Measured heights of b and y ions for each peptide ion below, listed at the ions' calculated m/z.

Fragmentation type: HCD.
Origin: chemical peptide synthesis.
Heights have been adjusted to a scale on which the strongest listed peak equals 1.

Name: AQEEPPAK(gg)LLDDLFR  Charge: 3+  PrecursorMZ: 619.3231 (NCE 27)
pic 200.103 intensité 0.210 <b2>
pic 322.187 intensité 0.010 <y2>
pic 329.146 intensité 0.060 <b3>
pic 435.271 intensité 0.030 <y3>
pic 458.188 intensité 0.060 <b4>
pic 483.238 intensité 0.020 <b8^2>
pic 550.298 intensité 0.040 <y4>
pic 567.319 intensité 0.020 <y8^2>
pic 651.364 intensité 0.060 <y10^2>
pic 665.325 intensité 0.170 <y5>
pic 699.891 intensité 1.000 <y11^2>
pic 723.331 intensité 0.020 <b7>
pic 764.412 intensité 0.030 <y12^2>
pic 778.409 intensité 0.140 <y6>
pic 828.933 intensité 0.110 <y13^2>
pic 891.493 intensité 0.100 <y7>
pic 965.469 intensité 0.020 <b8>
pic 1078.553 intensité 0.010 <b9>
pic 1133.631 intensité 0.010 <y8>
pic 1301.721 intensité 0.020 <y10>
pic 1398.774 intensité 0.010 <y11>

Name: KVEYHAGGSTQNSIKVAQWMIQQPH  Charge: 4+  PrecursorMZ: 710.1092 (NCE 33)
pic 156.077 intensité 0.820 <y1>
pic 228.171 intensité 0.040 <b2>
pic 253.130 intensité 1.000 <y2>
pic 311.669 intensité 0.020 <y5^2>
pic 329.171 intensité 0.160 <b5^2>
pic 357.213 intensité 0.050 <b3>
pic 364.690 intensité 0.030 <b6^2>
pic 381.188 intensité 0.110 <y3>
pic 393.201 intensité 0.030 <b7^2>
pic 421.711 intensité 0.040 <b8^2>
pic 465.227 intensité 0.050 <b9^2>
pic 509.247 intensité 0.150 <y4>
pic 515.751 intensité 0.050 <b10^2>
pic 520.277 intensité 0.050 <b4>
pic 567.297 intensité 0.010 <b16^3>
pic 579.781 intensité 0.080 <b11^2>
pic 622.331 intensité 0.280 <y5>
pic 633.662 intensité 0.030 <b18^3>
pic 636.802 intensité 0.070 <b12^2>
pic 657.336 intensité 0.130 <b5>
pic 680.318 intensité 0.120 <b13^2>
pic 683.358 intensité 0.030 <y11^2>
pic 695.689 intensité 0.030 <b19^3>
pic 728.373 intensité 0.110 <b6>
pic 736.860 intensité 0.070 <b14^2>
pic 753.371 intensité 0.170 <y6>
pic 783.417 intensité 0.020 <y13^2>
pic 785.394 intensité 0.020 <b7>
pic 800.908 intensité 0.030 <b15^2>
pic 840.438 intensité 0.050 <y14^2>
pic 850.442 intensité 0.050 <b16^2>
pic 885.960 intensité 0.050 <b17^2>
pic 904.467 intensité 0.020 <y15^2>
pic 929.448 intensité 0.020 <b9>
pic 939.451 intensité 0.080 <y7>
pic 949.990 intensité 0.100 <b18^2>
pic 1030.495 intensité 0.030 <b10>
pic 1043.029 intensité 0.040 <b19^2>
pic 1108.549 intensité 0.040 <b20^2>
pic 1138.546 intensité 0.040 <y9>

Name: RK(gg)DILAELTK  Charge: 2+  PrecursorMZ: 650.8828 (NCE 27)
pic 147.113 intensité 0.500 <y1>
pic 248.160 intensité 0.520 <y2>
pic 361.245 intensité 0.260 <y3>
pic 470.764 intensité 0.470 <b7^2>
pic 490.287 intensité 0.120 <y4>
pic 514.273 intensité 0.190 <b3>
pic 527.306 intensité 0.220 <b8^2>
pic 561.324 intensité 0.100 <y5>
pic 577.830 intensité 0.270 <b9^2>
pic 627.357 intensité 0.090 <b4>
pic 740.441 intensité 0.210 <b5>
pic 787.492 intensité 0.090 <y7>
pic 811.478 intensité 0.240 <b6>
pic 940.521 intensité 1.000 <b7>
pic 1053.605 intensité 0.910 <b8>
pic 1154.653 intensité 0.500 <b9>

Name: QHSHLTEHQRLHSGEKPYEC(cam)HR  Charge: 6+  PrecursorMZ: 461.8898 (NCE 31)
pic 156.593 intensité 0.060 <y2^2>
pic 175.119 intensité 0.540 <y1>
pic 236.608 intensité 0.350 <y3^2>
pic 266.125 intensité 0.070 <b2>
pic 287.794 intensité 0.140 <y6^3>
pic 312.178 intensité 0.410 <y2>
pic 382.661 intensité 0.120 <y5^2>
pic 421.524 intensité 0.130 <y10^3>
pic 431.187 intensité 0.800 <y6^2>
pic 467.211 intensité 0.040 <y11^3>
pic 472.209 intensité 1.000 <y3>
pic 485.728 intensité 0.040 <b8^2>
pic 495.235 intensité 0.130 <y7^2>
pic 502.255 intensité 0.040 <b12^3>
pic 556.939 intensité 0.050 <y13^3>
pic 559.756 intensité 0.050 <y8^2>
pic 588.267 intensité 0.260 <y9^2>
pic 593.287 intensité 0.100 <b15^3>
pic 599.625 intensité 0.180 <y14^3>
pic 601.251 intensité 0.730 <y4>
pic 631.783 intensité 0.220 <y10^2>
pic 645.311 intensité 0.250 <y15^3>
pic 688.326 intensité 0.060 <y16^3>
pic 722.008 intensité 0.070 <y17^3>
pic 722.691 intensité 0.040 <b18^3>
pic 756.854 intensité 0.060 <y12^2>
pic 764.314 intensité 0.540 <y5>
pic 861.367 intensité 0.700 <y6>

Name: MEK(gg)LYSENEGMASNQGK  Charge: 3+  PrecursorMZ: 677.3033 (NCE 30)
pic 147.113 intensité 0.040 <y1>
pic 204.134 intensité 0.130 <y2>
pic 261.090 intensité 0.170 <b2>
pic 302.656 intensité 0.020 <y6^2>
pic 332.193 intensité 0.100 <y3>
pic 368.176 intensité 0.020 <y7^2>
pic 396.687 intensité 0.010 <y8^2>
pic 446.236 intensité 0.170 <y4>
pic 498.229 intensité 0.020 <b7^2>
pic 503.228 intensité 0.180 <b3>
pic 533.268 intensité 0.540 <y5>
pic 582.751 intensité 0.010 <y11^2>
pic 604.305 intensité 1.000 <y6>
pic 616.312 intensité 0.150 <b4>
pic 619.772 intensité 0.030 <b9^2>
pic 626.267 intensité 0.020 <y12^2>
pic 735.345 intensité 0.330 <y7>
pic 779.376 intensité 0.140 <b5>
pic 792.367 intensité 0.900 <y8>
pic 866.408 intensité 0.060 <b6>
pic 885.410 intensité 0.050 <y15^2>
pic 921.409 intensité 0.160 <y9>
pic 995.450 intensité 0.070 <b7>
pic 1035.452 intensité 0.110 <y10>
pic 1109.493 intensité 0.020 <b8>
pic 1164.495 intensité 0.010 <y11>
pic 1251.527 intensité 0.030 <y12>
pic 1295.557 intensité 0.040 <b10>
pic 1414.590 intensité 0.020 <y13>

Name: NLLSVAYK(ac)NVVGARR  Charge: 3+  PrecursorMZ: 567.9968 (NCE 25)
pic 228.134 intensité 0.130 <b2>
pic 341.218 intensité 0.080 <b3>
pic 552.817 intensité 0.040 <y9^2>
pic 588.336 intensité 0.150 <y10^2>
pic 637.870 intensité 0.130 <y11^2>
pic 681.386 intensité 0.770 <y12^2>
pic 737.928 intensité 1.000 <y13^2>
pic 794.470 intensité 0.020 <y14^2>

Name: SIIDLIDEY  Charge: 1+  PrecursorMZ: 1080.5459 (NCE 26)
pic 201.123 intensité 0.120 <b2>
pic 311.124 intensité 0.020 <y2>
pic 314.207 intensité 0.090 <b3>
pic 426.151 intensité 0.050 <y3>
pic 429.234 intensité 0.680 <b4>
pic 539.235 intensité 0.060 <y4>
pic 542.318 intensité 1.000 <b5>
pic 652.319 intensité 0.060 <y5>
pic 655.403 intensité 0.280 <b6>
pic 767.346 intensité 0.030 <y6>
pic 770.429 intensité 0.170 <b7>
pic 880.430 intensité 0.050 <y7>
pic 899.472 intensité 0.160 <b8>

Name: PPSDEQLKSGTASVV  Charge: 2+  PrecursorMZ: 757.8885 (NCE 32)
pic 118.086 intensité 0.050 <y1>
pic 195.113 intensité 0.110 <b2>
pic 217.155 intensité 0.240 <y2>
pic 282.145 intensité 0.110 <b3>
pic 304.187 intensité 0.030 <y3>
pic 397.172 intensité 0.390 <b4>
pic 491.746 intensité 0.080 <b9^2>
pic 520.256 intensité 0.040 <b10^2>
pic 526.214 intensité 0.230 <b5>
pic 570.780 intensité 0.110 <b11^2>
pic 606.299 intensité 0.190 <b12^2>
pic 620.325 intensité 0.090 <y7>
pic 649.815 intensité 0.490 <b13^2>
pic 654.273 intensité 0.380 <b6>
pic 699.349 intensité 0.430 <b14^2>
pic 709.362 intensité 0.170 <y14^2>
pic 748.420 intensité 0.160 <y8>
pic 767.357 intensité 1.000 <b7>
pic 861.504 intensité 0.090 <y9>
pic 895.452 intensité 0.470 <b8>
pic 982.484 intensité 0.190 <b9>
pic 989.563 intensité 0.040 <y10>
pic 1039.505 intensité 0.090 <b10>
pic 1118.605 intensité 0.070 <y11>
pic 1140.553 intensité 0.060 <b11>
pic 1211.590 intensité 0.140 <b12>
pic 1298.622 intensité 0.070 <b13>
pic 1320.664 intensité 0.060 <y13>
pic 1417.717 intensité 0.110 <y14>

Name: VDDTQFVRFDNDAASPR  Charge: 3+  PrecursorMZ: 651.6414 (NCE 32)
pic 175.119 intensité 0.140 <y1>
pic 215.103 intensité 0.370 <b2>
pic 272.172 intensité 0.110 <y2>
pic 330.130 intensité 0.190 <b3>
pic 359.204 intensité 0.110 <y3>
pic 430.241 intensité 0.200 <y4>
pic 431.177 intensité 0.110 <b4>
pic 501.278 intensité 0.580 <y5>
pic 559.236 intensité 0.030 <b5>
pic 574.776 intensité 0.350 <y10^2>
pic 616.305 intensité 0.120 <y6>
pic 624.310 intensité 0.400 <y11^2>
pic 697.844 intensité 0.850 <y12^2>
pic 706.304 intensité 0.030 <b6>
pic 730.348 intensité 0.270 <y7>
pic 761.873 intensité 0.500 <y13^2>
pic 812.397 intensité 0.570 <y14^2>
pic 845.375 intensité 0.070 <y8>
pic 869.911 intensité 0.830 <y15^2>
pic 927.424 intensité 1.000 <y16^2>
pic 992.443 intensité 0.080 <y9>

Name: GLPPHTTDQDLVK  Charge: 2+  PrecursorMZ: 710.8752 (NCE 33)
pic 147.113 intensité 0.220 <y1>
pic 171.113 intensité 0.030 <b2>
pic 246.181 intensité 0.110 <y2>
pic 268.166 intensité 0.030 <b3>
pic 359.265 intensité 0.080 <y3>
pic 528.770 intensité 0.240 <y9^2>
pic 577.296 intensité 0.190 <y10^2>
pic 602.351 intensité 0.070 <y5>
pic 625.822 intensité 1.000 <y11^2>
pic 717.378 intensité 0.030 <y6>
pic 818.425 intensité 0.070 <y7>
pic 919.473 intensité 0.170 <y8>
pic 1056.532 intensité 0.110 <y9>
pic 1062.485 intensité 0.030 <b10>
pic 1153.585 intensité 0.220 <y10>
pic 1175.569 intensité 0.020 <b11>
pic 1250.638 intensité 0.050 <y11>
pic 1274.638 intensité 0.010 <b12>